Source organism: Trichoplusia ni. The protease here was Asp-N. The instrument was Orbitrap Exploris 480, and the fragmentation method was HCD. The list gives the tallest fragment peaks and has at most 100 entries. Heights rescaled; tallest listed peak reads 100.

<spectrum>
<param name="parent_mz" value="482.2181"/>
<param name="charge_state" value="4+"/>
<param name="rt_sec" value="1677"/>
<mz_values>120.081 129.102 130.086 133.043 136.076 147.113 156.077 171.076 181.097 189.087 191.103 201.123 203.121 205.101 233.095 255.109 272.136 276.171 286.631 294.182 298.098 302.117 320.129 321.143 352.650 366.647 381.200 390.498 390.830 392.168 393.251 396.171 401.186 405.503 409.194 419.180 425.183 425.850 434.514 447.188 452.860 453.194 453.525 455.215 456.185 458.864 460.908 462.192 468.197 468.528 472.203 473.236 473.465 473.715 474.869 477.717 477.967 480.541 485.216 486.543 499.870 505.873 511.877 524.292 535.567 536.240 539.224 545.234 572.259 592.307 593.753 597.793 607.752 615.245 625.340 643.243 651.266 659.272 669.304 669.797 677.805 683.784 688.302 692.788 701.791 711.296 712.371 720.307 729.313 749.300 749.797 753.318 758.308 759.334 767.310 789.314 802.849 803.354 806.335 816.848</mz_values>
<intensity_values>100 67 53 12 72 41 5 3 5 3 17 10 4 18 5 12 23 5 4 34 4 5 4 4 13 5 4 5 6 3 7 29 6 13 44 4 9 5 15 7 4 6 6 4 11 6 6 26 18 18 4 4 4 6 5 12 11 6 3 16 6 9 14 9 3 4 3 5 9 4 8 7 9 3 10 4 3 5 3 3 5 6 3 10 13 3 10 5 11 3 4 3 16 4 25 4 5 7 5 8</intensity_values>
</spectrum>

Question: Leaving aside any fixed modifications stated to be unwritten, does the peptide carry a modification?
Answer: Yes: carbamidomethylation on C5 and carbamidomethylation on C8.

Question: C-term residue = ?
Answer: The residue is lysine (K).

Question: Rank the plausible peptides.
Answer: DRHYC[+57.0215]GKC[+57.0215]HSTMVFK [near certain]

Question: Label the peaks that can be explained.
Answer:
- y1, 147.113
- y2, 294.182
- y3, 393.251
- y4, 524.292
- y5, 625.340
- y6, 712.371
- y10++, 597.793
- y11++, 677.805
- y12++, 759.334
- b2, 272.136
- b3, 409.194
- b3++, 205.101
- b4, 572.259
- b4++, 286.631
- b5++, 366.647
- b6, 789.314
- b8++, 539.224
- b9++, 607.752
- b9+++, 405.503
- b10++, 651.266
- b10+++, 434.514
- b11++, 701.791
- b11+++, 468.197
- b12++, 767.310
- b12+++, 511.877
- b13++, 816.848
- y1-H2O, 129.102
- y1-NH3, 130.086
- y2-H2O, 276.171
- b2-NH3, 255.109
- b3-NH3, 392.168
- b11-H2O++, 692.788
- b12-H2O++, 758.308
- a3, 381.200
- precursor-H2O++++, 477.717
- precursor-NH3++++, 477.967
- internal ST-H2O, 171.076
- internal ST, 189.087
- internal TM, 233.095
- internal C[+57.0215]H, 298.098
- internal STM-H2O, 302.117
- internal STM, 320.129
- imm F, 120.081
- imm C(cam), 133.043
- imm Y, 136.076
- b11+++ M+1, 468.528

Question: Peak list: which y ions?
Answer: y1, y2, y3, y4, y5, y6, y10, y11 and y12.